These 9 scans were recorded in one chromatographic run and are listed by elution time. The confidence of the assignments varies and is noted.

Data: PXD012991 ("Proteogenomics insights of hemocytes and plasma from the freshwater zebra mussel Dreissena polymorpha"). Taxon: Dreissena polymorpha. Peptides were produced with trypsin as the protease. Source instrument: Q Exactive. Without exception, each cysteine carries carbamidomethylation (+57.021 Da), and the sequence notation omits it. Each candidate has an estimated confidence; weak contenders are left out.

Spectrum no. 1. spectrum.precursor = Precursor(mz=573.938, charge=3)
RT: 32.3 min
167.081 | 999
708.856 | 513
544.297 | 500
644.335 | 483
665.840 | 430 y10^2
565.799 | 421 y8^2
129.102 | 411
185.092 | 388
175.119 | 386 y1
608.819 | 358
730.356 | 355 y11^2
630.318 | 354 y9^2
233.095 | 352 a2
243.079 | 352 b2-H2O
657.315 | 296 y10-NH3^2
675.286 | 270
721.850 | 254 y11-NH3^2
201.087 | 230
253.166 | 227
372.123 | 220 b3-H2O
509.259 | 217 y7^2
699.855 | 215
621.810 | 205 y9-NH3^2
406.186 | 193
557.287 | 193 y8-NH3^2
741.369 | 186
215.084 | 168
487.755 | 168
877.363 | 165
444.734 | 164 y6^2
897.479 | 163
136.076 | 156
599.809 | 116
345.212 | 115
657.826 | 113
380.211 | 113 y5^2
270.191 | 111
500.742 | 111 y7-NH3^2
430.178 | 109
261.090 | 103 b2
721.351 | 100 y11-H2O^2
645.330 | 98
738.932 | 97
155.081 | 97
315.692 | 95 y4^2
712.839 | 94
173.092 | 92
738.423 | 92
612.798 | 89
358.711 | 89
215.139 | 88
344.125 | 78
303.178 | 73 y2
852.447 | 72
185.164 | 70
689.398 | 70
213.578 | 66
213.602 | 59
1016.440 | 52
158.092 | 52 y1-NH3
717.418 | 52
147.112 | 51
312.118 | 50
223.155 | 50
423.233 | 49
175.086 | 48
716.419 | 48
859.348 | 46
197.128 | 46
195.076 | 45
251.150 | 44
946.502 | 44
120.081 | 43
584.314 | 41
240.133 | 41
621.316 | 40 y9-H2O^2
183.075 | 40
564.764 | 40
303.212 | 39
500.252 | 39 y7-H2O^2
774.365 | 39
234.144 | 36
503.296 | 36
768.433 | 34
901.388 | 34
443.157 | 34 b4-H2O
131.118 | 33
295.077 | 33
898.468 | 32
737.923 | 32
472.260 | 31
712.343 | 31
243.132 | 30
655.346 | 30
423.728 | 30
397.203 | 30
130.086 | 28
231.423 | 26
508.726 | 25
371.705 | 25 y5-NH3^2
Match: EMEAELEEERK[+43.0058]QR
Estimated probability: 70%
Alternatives: none found

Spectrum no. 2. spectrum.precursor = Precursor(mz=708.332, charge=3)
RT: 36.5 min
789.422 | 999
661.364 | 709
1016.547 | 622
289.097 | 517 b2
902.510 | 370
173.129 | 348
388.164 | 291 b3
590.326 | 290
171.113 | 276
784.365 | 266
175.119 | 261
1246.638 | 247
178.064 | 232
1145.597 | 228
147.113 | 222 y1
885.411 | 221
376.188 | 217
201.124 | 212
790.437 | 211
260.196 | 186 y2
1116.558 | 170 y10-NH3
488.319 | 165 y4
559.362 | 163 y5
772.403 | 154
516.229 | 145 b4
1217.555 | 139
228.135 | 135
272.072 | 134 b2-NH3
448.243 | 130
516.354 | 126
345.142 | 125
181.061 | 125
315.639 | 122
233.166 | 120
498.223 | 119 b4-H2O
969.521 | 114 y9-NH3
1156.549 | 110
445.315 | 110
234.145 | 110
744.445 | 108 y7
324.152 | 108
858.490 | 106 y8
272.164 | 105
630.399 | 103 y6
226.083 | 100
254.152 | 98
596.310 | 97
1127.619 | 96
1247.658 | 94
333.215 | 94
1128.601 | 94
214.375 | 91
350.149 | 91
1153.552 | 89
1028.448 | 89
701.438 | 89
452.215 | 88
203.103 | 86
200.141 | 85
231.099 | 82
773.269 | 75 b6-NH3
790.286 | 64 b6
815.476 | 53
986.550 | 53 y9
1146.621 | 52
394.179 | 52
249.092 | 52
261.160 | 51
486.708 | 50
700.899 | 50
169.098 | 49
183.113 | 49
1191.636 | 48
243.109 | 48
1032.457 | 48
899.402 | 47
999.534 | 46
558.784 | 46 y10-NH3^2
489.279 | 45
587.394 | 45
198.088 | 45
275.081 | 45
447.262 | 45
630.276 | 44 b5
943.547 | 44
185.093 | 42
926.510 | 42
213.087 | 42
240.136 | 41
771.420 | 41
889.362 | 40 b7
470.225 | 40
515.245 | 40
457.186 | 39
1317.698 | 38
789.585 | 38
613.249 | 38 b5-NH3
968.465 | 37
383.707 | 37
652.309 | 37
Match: CQVQNCVTM[+15.9949]QNNAAGK[+43.0058]LK
Estimated probability: 85%
Alternatives: none found
Mods: oxidation on M9 and carbamylation on K16 | Bond coverage: 14 of 17 | Order not fixed by the main ion series: C1-Q2, T8-M9, G15-K16

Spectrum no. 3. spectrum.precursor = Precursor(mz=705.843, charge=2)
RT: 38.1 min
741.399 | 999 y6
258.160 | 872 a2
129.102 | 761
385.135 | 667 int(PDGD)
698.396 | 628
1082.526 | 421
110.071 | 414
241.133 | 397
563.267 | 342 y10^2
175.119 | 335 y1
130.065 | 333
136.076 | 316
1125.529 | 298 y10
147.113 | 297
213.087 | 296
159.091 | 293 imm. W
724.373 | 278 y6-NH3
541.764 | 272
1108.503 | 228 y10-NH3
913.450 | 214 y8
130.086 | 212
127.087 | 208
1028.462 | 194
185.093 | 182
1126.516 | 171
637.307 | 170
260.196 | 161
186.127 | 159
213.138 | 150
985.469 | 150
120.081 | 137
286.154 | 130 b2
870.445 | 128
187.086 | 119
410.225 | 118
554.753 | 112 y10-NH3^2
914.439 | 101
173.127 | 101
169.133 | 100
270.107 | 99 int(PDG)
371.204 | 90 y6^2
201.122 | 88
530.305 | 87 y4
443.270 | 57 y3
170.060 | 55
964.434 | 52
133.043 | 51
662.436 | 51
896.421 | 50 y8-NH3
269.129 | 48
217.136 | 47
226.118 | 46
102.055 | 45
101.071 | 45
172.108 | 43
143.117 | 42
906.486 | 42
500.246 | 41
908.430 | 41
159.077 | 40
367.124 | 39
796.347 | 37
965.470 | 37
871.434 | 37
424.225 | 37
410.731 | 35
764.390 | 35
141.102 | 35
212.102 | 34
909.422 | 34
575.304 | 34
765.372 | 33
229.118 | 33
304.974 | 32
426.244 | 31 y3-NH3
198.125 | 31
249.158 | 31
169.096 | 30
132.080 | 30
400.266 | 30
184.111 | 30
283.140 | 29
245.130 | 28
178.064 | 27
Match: WVPDGDPNSPK[+43.0058]R
Estimated probability: 90%
Alternatives: none found
Mods: carbamylation on K11 | Bond coverage: 6 of 11 | Order not fixed by the main ion series: W1-V2, P3-D4, G5-D6, P7-N8, P10-K11

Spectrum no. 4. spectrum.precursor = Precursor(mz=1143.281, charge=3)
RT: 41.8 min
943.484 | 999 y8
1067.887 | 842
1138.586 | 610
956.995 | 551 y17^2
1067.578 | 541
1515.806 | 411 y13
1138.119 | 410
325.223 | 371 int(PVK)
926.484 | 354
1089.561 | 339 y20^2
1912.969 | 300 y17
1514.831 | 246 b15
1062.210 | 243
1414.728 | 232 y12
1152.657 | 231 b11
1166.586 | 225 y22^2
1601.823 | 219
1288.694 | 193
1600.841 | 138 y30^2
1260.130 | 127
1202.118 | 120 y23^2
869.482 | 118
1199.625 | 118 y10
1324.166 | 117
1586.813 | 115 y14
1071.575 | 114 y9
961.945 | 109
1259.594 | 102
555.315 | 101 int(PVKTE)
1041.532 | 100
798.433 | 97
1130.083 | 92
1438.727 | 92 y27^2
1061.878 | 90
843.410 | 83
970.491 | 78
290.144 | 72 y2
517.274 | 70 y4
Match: LIPVKTEKDAGPPPAPQTATSQQKPSLENIDR isolated at M+1
Estimated probability: 90%
Alternatives: none found
Mods: none | Bond coverage: 15 of 31 | Order not fixed by the main ion series: P3-K5, T6-D9, P13-A15, P16-T18, S21-Q22, P25-E28, N29-I30, D31-R32

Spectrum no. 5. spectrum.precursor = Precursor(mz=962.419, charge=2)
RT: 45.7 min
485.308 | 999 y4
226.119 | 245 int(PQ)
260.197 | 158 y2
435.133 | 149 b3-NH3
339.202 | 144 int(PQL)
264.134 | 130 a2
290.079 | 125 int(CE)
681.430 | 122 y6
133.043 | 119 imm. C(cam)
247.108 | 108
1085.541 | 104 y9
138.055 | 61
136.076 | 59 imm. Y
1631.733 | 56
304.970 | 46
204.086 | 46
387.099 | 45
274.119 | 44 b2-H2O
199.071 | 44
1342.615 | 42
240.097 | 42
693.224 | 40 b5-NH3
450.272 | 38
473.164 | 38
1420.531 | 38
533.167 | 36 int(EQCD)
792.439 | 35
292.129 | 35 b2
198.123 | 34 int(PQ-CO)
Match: QYCEEQCDEPVPQLK isolated at M+1
Estimated probability: 90%
Alternatives: none found
Mods: only the fixed ones | Bond coverage: 5 of 14 | Order not fixed by the main ion series: Q1-Y2, C3-Q6, C7-E9, P10-V11, P12-Q13, L14-K15

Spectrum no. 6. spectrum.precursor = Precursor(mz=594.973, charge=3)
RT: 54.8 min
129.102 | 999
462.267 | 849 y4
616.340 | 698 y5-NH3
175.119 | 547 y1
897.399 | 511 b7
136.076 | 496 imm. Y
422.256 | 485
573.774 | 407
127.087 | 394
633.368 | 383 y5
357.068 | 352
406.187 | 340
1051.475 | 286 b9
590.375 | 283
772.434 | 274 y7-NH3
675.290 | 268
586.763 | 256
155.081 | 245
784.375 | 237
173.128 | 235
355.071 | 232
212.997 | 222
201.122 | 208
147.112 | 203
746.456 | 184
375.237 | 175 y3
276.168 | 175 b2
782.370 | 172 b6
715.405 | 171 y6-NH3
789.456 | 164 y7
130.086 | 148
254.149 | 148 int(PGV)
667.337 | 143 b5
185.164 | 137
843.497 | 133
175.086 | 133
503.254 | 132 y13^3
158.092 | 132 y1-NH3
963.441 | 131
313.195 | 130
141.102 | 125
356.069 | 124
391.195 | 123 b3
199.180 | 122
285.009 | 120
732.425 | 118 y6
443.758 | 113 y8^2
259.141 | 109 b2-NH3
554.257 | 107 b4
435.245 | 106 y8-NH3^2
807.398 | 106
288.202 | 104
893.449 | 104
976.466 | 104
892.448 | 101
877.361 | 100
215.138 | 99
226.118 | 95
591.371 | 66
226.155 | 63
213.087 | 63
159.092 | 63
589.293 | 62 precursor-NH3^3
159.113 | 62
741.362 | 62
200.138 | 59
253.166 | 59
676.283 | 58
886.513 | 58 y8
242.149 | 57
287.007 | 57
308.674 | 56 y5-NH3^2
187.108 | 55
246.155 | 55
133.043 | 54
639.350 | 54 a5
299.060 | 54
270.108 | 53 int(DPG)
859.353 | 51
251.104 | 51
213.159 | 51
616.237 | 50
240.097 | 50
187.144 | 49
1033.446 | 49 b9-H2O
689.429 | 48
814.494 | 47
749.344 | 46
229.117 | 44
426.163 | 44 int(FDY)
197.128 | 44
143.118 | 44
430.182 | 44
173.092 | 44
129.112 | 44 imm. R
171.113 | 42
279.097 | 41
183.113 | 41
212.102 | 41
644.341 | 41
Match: KFDYLDDPGVK[+43.0058]SVTR
Estimated probability: 90%
Alternatives: none found
Mods: carbamylation on K11 | Bond coverage: 12 of 14 | Order not fixed by the main ion series: K1-F2, V13-T14

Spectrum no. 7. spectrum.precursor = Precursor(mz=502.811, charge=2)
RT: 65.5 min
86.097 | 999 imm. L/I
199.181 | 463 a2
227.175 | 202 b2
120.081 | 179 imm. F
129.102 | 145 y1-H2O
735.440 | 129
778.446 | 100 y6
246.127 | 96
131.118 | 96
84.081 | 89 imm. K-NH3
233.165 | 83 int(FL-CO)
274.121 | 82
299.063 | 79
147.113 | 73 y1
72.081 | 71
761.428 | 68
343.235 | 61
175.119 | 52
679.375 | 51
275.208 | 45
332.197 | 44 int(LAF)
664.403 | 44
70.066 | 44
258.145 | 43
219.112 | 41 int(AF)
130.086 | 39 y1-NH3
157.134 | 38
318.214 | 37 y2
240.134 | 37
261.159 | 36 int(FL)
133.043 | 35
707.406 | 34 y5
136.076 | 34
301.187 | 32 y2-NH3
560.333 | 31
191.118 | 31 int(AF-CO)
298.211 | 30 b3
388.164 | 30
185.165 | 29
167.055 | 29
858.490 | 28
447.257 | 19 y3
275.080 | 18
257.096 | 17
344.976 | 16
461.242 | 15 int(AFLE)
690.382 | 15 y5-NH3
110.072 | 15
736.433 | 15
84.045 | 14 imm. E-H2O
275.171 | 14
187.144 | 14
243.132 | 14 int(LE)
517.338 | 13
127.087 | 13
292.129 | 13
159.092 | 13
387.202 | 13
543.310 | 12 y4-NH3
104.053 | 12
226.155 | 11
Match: LLAFLEK[+43.0058]K
Estimated probability: 90%
Alternatives: none found
Mods: carbamylation on K7 | Bond coverage: 5 of 7 | Order not fixed by the main ion series: F4-L5

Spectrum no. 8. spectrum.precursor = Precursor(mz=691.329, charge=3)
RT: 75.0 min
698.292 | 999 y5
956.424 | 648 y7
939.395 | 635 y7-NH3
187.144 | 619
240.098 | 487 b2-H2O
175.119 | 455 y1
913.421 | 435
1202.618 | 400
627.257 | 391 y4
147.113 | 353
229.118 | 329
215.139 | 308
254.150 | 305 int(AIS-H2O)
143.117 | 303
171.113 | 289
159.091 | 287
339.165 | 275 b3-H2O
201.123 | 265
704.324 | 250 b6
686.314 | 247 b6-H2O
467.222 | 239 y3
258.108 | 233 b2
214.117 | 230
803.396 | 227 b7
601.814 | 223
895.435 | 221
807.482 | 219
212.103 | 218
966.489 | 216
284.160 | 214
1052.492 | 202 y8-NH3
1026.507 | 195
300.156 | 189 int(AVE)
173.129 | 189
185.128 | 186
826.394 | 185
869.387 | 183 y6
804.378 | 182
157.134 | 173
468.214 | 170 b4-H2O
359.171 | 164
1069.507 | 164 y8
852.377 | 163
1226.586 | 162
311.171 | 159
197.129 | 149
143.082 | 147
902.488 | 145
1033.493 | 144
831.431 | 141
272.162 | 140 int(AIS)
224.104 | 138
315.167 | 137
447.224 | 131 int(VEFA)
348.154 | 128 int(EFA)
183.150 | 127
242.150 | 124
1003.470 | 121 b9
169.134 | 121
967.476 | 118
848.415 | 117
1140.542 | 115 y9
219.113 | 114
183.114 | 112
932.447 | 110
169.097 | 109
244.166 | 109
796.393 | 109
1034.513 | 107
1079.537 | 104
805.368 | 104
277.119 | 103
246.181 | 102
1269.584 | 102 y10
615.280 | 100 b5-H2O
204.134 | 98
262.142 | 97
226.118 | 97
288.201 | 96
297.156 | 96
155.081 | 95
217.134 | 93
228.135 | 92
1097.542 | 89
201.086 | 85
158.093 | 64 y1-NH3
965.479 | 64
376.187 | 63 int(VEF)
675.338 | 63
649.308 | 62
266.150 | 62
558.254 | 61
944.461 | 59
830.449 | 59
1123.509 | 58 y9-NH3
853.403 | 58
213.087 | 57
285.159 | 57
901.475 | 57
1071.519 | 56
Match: EQVEFAVEAISK[+43.0058]ACYER
Estimated probability: 90%
Alternatives: none found
Mods: carbamylation on K12 | Bond coverage: 11 of 16 | Order not fixed by the main ion series: E1-Q2, V3-A6, Y15-E16

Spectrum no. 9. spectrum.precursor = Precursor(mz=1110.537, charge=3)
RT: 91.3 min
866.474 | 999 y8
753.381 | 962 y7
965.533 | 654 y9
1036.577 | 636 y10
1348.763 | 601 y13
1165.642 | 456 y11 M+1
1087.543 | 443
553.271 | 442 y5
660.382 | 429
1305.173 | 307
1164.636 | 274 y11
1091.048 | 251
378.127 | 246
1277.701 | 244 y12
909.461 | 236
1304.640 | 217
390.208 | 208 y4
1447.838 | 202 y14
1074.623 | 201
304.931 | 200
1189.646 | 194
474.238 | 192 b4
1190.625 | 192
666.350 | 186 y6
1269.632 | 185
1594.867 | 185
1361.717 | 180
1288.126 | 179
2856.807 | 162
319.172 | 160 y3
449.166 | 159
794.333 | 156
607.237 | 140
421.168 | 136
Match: MTQIM[+15.9949]FETFNCPAMYVAIQAVLSLYASGR isolated at M+1
Estimated probability: 65%
Alternatives: MTQIMFETFNCPAM[+15.9949]YVAIQAVLSLYASGR isolated at M+1 20%
Same sequence; the site is what is uncertain.